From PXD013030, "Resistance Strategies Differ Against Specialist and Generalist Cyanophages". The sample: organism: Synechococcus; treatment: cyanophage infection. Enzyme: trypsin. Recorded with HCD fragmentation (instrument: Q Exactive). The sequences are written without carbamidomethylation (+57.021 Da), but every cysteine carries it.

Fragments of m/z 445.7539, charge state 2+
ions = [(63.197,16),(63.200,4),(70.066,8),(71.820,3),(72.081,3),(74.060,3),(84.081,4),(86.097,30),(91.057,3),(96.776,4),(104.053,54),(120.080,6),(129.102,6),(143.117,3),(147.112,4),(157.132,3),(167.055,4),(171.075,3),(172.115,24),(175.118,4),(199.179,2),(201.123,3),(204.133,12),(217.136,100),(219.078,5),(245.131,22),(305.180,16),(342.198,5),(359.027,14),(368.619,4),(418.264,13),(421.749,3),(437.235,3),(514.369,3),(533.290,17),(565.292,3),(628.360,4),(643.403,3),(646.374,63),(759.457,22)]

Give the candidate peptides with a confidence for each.
1) MLLDLTGK 99%

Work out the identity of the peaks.
217.136 a2
646.374 y6
104.053 M immonium
86.097 L/I immonium
245.131 b2
759.457 y7
533.290 y5
305.180 y3
418.264 y4
204.133 y2
129.102 y1-H2O
342.198 int(LLD)
84.081 K-NH3 immonium
147.112 y1
628.360 y6-H2O
201.123 y4-NH3++
74.060 T immonium
437.235 prec-NH3++